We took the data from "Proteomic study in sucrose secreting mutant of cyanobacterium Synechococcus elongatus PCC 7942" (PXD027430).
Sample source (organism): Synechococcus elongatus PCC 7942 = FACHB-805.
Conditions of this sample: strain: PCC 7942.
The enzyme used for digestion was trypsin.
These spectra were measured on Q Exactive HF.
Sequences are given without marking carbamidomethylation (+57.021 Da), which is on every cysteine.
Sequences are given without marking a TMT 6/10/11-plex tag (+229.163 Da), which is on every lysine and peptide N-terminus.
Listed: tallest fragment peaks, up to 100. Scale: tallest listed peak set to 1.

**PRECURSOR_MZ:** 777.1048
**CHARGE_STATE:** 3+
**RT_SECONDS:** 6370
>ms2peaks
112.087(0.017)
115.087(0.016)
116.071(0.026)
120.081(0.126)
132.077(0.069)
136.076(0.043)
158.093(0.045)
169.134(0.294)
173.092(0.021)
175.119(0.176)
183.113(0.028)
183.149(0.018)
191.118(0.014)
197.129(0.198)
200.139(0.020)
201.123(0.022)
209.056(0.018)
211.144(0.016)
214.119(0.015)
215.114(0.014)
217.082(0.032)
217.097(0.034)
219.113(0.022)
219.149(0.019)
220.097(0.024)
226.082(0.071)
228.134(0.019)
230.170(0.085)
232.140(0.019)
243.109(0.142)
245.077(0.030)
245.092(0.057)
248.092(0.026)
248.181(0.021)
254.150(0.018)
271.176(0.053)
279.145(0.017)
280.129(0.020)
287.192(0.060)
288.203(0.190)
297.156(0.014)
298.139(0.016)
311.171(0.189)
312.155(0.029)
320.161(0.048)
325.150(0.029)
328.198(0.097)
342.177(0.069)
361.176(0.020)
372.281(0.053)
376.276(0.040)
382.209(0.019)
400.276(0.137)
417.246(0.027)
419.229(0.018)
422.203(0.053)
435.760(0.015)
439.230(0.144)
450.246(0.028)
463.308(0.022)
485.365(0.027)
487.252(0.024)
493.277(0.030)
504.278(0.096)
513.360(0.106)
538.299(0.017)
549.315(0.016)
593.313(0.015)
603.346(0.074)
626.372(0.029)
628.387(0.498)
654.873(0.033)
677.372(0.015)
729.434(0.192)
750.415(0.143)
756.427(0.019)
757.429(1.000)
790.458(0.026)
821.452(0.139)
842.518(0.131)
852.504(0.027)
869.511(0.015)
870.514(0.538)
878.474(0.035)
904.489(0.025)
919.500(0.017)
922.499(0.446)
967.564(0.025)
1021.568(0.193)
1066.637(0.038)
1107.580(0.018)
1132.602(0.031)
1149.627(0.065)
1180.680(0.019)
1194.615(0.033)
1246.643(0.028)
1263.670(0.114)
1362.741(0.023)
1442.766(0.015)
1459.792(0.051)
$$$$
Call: GLIDEIPVNQVTAFVSELR
Match confidence: 99%
Modified residues: only the fixed ones | Precursor mass error: +1.4 ppm | Bonds covered: 18 of 18 | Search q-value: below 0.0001 | Precursor neutral mass: 2328.293 Da | Stretches of unproven order: none
Fragment matches: 112.09: imm R-17, 120.08: imm F, 158.09: y_1-17, 169.13: int PV-28, 173.09: int TA, 175.12: y_1, 183.11: int VT-18, 183.15: int IP-28, 191.12: int AF-28, 197.13: int PV, 200.14: int QV-28, 201.12: int VT, 211.14: int IP, 214.12: int VN, 215.11: int NQ-28, 217.08: int SE, 219.11: int AF, 228.13: int QV, 230.17: whole tag, 243.11: int NQ, 245.08: int DE, 271.18: y_2-17, 287.19: b_1, 288.20: y_2, 311.17: int PVN, 320.16: int TAF, 342.18: int VNQ, 372.28: a_2, 400.28: b_2, 417.25: y_3, 419.23: int VTAF, 439.23: int PVNQ, 485.37: a_3, 487.25: y_4-17, 504.28: y_4, 513.36: b_3, 538.30: int PVNQV, 603.35: y_5, 628.39: b_4, 729.43: a_5, 750.42: y_6, 757.43: b_5, 821.45: y_7, 842.52: a_6, 852.50: b_6-18, 870.51: b_6, 904.49: y_8-18, 922.50: y_8, 967.56: b_7, 1021.57: y_9, 1066.64: b_8, 1132.60: y_10-17, 1149.63: y_10, 1180.68: b_9, 1246.64: y_11-17, 1263.67: y_11, 1362.74: y_12, 1442.77: y_13-17, 1459.79: y_13